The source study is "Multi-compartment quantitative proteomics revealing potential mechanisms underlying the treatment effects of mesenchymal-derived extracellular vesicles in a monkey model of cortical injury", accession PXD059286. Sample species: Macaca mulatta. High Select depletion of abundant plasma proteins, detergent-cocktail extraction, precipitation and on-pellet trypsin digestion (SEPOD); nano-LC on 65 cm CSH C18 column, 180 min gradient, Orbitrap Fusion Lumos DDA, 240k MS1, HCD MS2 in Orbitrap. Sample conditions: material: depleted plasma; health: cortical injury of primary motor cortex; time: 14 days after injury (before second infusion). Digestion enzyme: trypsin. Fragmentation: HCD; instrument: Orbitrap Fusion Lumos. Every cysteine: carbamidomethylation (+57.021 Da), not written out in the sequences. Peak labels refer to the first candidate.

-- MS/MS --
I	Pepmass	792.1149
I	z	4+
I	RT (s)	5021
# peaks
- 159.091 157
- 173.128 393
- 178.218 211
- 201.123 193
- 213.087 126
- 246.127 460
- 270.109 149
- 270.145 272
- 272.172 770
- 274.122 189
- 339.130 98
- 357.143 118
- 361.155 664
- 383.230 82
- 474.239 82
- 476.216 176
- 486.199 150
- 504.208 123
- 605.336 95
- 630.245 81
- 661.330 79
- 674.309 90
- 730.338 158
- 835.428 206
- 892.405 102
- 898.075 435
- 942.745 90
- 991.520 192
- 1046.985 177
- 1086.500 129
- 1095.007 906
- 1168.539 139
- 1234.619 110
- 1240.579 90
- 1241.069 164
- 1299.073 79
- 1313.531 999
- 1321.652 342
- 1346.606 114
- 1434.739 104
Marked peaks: y6 605.336 | y8 +TE 835.428 | y10 +GV 991.520 | y12 +GW 1234.619 | y13 +S 1321.652 | y13²⁺ 661.330 | y14 +I 1434.739 | y21²⁺ 1095.007 | y21³⁺ 730.338 | y22²⁺ +F 1168.539 | y24²⁺ +GS 1240.579 | y26²⁺ +PD 1346.606 | y26³⁺ 898.075 | b2 +TV 201.123 | b3 +C 361.155 | b4 +L 474.239 | y21-NH3²⁺ 1086.500 | a2 173.128 | int(PD) 213.087 | int(CL-CO) 246.127 | int(PDG) 270.109 | int(CL) 274.122 | int(PDGS) 357.143 | int(CLPD) 486.199 | int(PDGSF) 504.208 | W immonium 159.091
Putative IDs:
  TVCLPDGSFPSGSECHISGWGVTETGKGSR	highly likely
Modifications: only the fixed ones
Precursor mass error: +0.4 ppm
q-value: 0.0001
Observed mass: 3164.430 Da
Order not shown by the fragments: T1-V2, P5-D6, G7-S8, P10-H16, G19-W20, G21-V22, T23-E24, T25-R30